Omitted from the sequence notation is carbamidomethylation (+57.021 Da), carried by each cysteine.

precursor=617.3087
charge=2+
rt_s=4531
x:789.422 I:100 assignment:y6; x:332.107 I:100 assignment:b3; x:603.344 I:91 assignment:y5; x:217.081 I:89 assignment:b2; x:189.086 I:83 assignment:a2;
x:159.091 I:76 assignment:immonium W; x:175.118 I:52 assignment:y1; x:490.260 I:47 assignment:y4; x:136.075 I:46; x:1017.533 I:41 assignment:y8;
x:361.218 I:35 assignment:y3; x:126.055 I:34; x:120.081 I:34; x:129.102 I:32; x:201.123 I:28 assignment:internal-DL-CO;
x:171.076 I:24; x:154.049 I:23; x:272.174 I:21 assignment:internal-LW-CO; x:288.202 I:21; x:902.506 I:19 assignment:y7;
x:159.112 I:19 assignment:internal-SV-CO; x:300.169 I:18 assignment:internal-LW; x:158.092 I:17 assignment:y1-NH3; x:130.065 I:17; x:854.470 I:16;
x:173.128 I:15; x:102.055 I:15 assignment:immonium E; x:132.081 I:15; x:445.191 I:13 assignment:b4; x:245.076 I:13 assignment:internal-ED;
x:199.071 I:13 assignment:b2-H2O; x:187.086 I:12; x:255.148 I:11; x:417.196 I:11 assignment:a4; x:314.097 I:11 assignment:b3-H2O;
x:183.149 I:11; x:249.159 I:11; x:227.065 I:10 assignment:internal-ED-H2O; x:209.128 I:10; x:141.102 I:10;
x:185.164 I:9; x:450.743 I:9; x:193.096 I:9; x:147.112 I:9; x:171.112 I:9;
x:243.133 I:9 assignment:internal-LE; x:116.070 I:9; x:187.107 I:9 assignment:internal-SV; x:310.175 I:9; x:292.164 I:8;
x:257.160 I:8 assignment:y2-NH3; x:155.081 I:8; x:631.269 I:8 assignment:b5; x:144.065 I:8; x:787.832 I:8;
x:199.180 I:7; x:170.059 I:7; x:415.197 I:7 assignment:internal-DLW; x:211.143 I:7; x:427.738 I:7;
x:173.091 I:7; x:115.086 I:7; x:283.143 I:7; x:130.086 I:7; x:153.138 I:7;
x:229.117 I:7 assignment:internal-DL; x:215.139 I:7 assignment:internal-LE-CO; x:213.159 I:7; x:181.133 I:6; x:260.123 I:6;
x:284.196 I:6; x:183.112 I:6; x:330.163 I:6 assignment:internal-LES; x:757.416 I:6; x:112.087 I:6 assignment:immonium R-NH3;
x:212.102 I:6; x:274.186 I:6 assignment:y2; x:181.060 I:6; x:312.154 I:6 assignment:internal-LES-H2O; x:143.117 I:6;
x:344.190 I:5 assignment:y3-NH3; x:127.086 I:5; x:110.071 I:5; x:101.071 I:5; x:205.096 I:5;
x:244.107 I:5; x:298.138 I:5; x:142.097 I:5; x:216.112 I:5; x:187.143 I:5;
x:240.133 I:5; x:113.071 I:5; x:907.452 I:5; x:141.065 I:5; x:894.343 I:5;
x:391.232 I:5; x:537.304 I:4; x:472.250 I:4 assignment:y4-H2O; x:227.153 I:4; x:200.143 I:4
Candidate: SEDLWLESVR [almost certain, 99%]
Modifications: none | Bonds covered: 8 of 9 | Protein: Pre-mRNA-processing factor 6 (Bma-prp-6, A0A1P6BLA7) | Taxon: Brugia malayi | Neutral mass: 1232.603 Da | Stretches of unproven order: S1-E2

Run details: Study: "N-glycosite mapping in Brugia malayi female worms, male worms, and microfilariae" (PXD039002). Derived from Brugia malayi. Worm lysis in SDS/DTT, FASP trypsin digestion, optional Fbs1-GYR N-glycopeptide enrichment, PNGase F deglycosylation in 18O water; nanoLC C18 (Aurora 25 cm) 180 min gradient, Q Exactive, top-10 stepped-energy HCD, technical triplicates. Conditions of this sample: material: microfilariae; time: microfilariae; treatment: PNGase F deglycosylation in 18O water; extract: total tryptic peptides (no enrichment). The digesting enzyme was trypsin. Instrument: Q Exactive, HCD.